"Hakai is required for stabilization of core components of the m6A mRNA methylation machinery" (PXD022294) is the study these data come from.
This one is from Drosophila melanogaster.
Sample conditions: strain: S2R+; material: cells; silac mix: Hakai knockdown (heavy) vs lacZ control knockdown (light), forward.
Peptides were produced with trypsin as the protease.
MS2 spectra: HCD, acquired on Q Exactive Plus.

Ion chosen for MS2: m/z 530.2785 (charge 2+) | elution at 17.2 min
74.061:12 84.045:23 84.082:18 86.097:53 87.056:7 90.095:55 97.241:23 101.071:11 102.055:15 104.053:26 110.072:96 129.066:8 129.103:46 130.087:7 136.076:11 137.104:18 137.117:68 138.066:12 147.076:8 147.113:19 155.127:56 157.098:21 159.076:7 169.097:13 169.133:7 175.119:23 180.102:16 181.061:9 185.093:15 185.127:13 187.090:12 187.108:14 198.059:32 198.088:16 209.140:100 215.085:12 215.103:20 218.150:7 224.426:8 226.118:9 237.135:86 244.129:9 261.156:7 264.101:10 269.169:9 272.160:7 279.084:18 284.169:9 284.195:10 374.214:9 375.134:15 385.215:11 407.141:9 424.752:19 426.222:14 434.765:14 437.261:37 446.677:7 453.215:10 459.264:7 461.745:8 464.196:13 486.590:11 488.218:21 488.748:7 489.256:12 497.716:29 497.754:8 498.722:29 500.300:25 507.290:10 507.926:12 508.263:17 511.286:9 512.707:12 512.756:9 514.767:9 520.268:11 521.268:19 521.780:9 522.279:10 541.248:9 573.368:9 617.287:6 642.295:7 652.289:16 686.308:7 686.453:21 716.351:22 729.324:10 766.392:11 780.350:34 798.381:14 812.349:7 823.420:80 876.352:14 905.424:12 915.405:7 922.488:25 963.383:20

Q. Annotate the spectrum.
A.
imm(T)	74.06
imm(E-H2O)	84.05
imm(E)	102.06
imm(H)	110.07
y1-H2O	137.12
y1	155.13
a2	209.14
b2	237.14
y2	284.17
y3	385.22
b8²⁺	453.22
y8²⁺	461.75
prec-H2O²⁺	521.27
y6	766.39
y7	823.42
b8	905.42
y8	922.49

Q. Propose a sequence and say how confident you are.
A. HVGPHFTEK(+8.01) [very strong, 98%]

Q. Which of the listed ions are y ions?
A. y1, y2, y3, y6, y7 and y8.

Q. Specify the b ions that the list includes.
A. b2 and b8.

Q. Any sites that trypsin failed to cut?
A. No missed sites.

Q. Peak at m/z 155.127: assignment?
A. The ion observed at m/z 155.127 is y1. It represents the last residue (K), charge 1+.